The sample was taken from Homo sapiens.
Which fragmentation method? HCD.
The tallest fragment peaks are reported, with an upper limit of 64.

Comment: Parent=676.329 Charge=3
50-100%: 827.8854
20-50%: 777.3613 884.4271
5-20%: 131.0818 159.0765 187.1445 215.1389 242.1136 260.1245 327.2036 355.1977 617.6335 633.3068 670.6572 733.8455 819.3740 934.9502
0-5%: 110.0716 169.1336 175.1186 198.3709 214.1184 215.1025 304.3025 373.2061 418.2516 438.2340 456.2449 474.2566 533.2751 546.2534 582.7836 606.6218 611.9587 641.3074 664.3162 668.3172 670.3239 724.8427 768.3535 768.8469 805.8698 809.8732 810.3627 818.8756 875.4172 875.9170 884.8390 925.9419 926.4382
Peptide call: SATLTSNSTTGTSIGDDSRR
P(correct): 0.99
Next best: -
Monoisotopic mass: 2025.9563 Da | Cleavages seen: 10 of 19 | Precursor neutral mass: 2025.965 Da | Stretches of unproven order: S1-A2, N7-S8, T10-D16, S18-R19
Annotation: 131.08: a2 | 159.08: b2 | 175.12: y1 | 187.14: int TL-CO | 215.14: int TL | 242.11: b3-H2O | 260.12: b3 | 355.20: b4-H2O | 373.21: b4 | 418.25: y3 | 456.24: b5-H2O | 474.26: b5 | 533.28: y4 | 582.78: y11(2+) | 633.31: y12(2+) | 670.32: p-H2O(3+) | 670.66: p-NH3(3+) | 724.84: y14-H2O(2+) | 733.85: y14(2+) | 768.35: y15-H2O(2+) | 768.85: y15-NH3(2+) | 777.36: y15(2+) | 818.88: y16-H2O(2+) | 819.37: y16-NH3(2+) | 827.89: y16(2+) | 875.42: y17-H2O(2+) | 875.92: y17-NH3(2+) | 884.43: y17(2+) | 925.94: y18-H2O(2+) | 926.44: y18-NH3(2+) | 934.95: y18(2+)